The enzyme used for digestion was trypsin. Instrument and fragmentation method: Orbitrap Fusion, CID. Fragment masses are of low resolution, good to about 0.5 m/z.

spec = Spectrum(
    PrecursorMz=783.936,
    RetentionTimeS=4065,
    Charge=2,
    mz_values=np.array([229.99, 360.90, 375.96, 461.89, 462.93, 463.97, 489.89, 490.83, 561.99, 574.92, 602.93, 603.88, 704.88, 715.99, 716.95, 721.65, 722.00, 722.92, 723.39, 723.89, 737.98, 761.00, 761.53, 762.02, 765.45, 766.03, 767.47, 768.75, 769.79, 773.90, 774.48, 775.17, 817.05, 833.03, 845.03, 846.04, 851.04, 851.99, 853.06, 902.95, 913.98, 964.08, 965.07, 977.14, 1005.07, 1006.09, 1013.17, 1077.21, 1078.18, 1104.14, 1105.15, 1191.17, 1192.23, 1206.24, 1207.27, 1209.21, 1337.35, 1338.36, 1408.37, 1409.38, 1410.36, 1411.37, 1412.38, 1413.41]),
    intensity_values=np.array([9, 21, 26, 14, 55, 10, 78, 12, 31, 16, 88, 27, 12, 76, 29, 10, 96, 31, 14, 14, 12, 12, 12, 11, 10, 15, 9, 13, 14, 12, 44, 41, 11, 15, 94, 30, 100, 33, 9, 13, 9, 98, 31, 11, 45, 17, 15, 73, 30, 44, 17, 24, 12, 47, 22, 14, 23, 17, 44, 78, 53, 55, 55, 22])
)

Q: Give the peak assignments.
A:
mz,ion
375.96,y1 +K[TMT6plex]
462.93,y2 +S
561.99,y3 +V
722.00,y4 +C[Carbamidomethyl]
851.04,y5 +E
964.08,y6 +L
1077.21,y7 +L
1206.24,y8 +E
360.90,b1 +[TMT6plex]-M
489.89,b2 +E
602.93,b3 +L
715.99,b4 +L
845.03,b5 +E
1005.07,b6 +C[Carbamidomethyl]
1104.14,b7 +V
1191.17,b8 +S
833.03,y5-H2O
461.89,a2
574.92,a3
817.05,a5
977.14,a6
774.48,precursor-H2O^2+
463.97,y2 M+1
490.83,b2 M+1
603.88,b3 M+1
716.95,b4 M+1
722.92,y4 M+1
846.04,b5 M+1
851.99,y5 M+1
965.07,y6 M+1
1006.09,b6 M+1
1078.18,y7 M+1
1105.15,b7 M+1
1192.23,b8 M+1
1207.27,y8 M+1

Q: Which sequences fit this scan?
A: [TMT6plex]-MELLEC[Carbamidomethyl]VSK[TMT6plex] - confident, 99%

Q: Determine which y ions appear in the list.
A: y1, y2, y3, y4, y5, y6, y7 and y8.

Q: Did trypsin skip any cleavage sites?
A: Zero.

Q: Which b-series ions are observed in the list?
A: b1, b2, b3, b4, b5, b6, b7 and b8.

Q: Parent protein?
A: Retinoschisin (RS1, O15537), residues 214 to 222.